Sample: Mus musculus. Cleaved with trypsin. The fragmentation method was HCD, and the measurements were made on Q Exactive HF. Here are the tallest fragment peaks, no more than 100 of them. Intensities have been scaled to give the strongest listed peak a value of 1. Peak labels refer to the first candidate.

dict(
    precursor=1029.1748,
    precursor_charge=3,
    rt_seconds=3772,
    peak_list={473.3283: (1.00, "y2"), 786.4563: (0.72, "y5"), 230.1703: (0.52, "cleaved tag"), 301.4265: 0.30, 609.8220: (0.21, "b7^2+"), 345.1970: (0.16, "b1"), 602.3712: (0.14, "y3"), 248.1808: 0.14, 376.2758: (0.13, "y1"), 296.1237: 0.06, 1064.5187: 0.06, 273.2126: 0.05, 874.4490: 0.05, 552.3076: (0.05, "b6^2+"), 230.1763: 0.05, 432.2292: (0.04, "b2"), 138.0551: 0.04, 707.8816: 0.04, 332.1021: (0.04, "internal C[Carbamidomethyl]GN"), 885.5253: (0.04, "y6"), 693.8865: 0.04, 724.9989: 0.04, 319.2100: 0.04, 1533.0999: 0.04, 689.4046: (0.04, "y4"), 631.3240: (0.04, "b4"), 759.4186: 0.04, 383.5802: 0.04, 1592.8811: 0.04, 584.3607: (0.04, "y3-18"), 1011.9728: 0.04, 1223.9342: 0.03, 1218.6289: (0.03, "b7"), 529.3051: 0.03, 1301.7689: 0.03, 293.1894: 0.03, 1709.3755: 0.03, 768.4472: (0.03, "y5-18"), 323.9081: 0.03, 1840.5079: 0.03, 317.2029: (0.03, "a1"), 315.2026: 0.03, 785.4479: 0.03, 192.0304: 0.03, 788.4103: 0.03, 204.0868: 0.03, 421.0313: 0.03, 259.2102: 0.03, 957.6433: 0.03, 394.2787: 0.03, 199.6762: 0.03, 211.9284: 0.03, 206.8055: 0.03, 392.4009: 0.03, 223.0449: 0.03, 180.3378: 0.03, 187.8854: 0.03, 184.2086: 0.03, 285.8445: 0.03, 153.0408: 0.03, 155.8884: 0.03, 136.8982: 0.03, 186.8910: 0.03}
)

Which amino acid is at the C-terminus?
The residue is lysine (K).

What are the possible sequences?
[TMT6plex]-DSAQK[TMT6plex]DDM[Oxidation]IFEDC[Carbamidomethyl]GNVPSEPK[TMT6plex] (confidence 99%)

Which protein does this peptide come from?
Sodium/potassium-transporting ATPase subunit beta-1 (Atp1b1, P14094), residues 114 to 134.

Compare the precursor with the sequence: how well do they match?
Taking 1029.1736 as the calculated m/z, the error equals +1.2 ppm.

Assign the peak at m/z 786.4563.
Peak m/z 786.4563 -> y5: the last 5 residues (PSEPK), charge 1+.